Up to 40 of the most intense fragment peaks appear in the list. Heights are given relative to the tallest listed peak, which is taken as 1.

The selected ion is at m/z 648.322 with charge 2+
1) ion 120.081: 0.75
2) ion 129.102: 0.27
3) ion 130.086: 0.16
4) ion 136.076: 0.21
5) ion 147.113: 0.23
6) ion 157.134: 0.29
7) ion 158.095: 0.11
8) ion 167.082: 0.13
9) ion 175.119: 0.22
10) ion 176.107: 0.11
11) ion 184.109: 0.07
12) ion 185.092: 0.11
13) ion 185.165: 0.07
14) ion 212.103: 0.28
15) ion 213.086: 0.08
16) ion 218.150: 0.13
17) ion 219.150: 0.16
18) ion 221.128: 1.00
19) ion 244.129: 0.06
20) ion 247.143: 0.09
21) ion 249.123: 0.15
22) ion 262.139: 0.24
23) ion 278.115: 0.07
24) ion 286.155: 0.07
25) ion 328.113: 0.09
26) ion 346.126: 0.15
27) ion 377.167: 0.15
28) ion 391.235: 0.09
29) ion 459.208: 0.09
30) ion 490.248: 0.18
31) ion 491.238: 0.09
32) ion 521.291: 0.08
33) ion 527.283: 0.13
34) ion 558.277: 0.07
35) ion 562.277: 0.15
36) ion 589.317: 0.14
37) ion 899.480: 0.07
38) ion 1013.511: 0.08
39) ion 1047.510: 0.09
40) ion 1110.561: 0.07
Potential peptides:
- TFDTELVLDDK | 99%
Elemental formula: C57H90N12O22; Calculated mass: 1294.6293 Da; Backbone bonds with an ion: 6 of 10; Protein: DNA topoisomerase (traE, B1VJ64); Species: Proteus mirabilis; Precursor neutral mass: 1294.629 Da
Marked peaks: a(2) 221.128, F immonium 120.081, y(1)-18 129.102, y(2) 262.139, y(1) 147.113, y(4) 490.248, y(1)-17 130.086, b(2) 249.123, y(3) 377.167, internal-DTE 346.126, y(5) 589.317, y(9) 1047.510, internal-DTE-18 328.113, internal-DTEL 459.208, y(5)-18(2+) 286.155, y(2)-18 244.129

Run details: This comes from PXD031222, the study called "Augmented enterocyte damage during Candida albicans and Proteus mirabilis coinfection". Species listed for the study: Candida albicans and Proteus mirabilis HI4320. Sample details: strain: HI4320; medium: KBM cell culture medium; treatment: none (unconditioned medium); time: 5 h. Enzymatic digestion was performed using trypsin. Analysis was carried out on Q Exactive HF.